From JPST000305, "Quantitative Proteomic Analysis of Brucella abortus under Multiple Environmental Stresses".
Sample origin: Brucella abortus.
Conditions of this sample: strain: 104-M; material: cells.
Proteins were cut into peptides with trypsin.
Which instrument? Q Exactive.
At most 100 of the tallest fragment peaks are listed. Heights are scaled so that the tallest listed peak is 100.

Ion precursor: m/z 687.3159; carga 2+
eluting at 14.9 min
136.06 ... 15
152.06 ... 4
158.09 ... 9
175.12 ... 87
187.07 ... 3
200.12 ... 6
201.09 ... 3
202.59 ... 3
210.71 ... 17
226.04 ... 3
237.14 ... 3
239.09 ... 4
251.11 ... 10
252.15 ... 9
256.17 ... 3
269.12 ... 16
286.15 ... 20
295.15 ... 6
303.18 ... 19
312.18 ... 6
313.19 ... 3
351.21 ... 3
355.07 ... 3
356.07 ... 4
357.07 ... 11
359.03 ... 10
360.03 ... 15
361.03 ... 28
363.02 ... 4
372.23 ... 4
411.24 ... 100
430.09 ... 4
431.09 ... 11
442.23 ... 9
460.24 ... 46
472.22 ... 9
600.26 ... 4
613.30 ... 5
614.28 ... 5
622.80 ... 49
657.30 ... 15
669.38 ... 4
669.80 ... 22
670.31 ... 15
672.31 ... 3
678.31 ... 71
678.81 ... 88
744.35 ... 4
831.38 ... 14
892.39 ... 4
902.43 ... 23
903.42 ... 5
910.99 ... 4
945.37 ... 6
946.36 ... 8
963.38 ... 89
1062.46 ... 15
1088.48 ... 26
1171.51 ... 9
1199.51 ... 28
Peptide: ERGEASMSDVHR
Est. probability: 99%
Mods: none
Formula: C53H88N20O21S
Theoretical neutral mass: 1372.6154 Da
Precursor error: +1.4 ppm
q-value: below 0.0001
From protein: Divalent metal cation transporter MntH (mntH, Q57C68)
Location: 22-33
Precursor neutral mass: 1372.617 Da
Residues the ladder does not order: G3-E4, S8-D9
Fragment assignments:
mz,ion
175.12,y1 +R
312.18,y2 +H
411.24,y3 +V
613.30,y5 +SD
744.35,y6 +M
831.38,y7 +S
902.43,y8 +A
1088.48,y10 +GE
622.80,y11^2+ +R
286.15,b2 +ER
472.22,b4 +GE
963.38,b9
1062.46,b10 +V
1199.51,b11 +H
600.26,b11^2+
158.09,y1-17
295.15,y2-17
614.28,y11-17^2+
269.12,b2-17
945.37,b9-18
946.36,b9-17
1171.51,a11
678.31,prec-18^2+
678.81,prec-17^2+
187.07,internal GE
201.09,internal EA
237.14,internal VH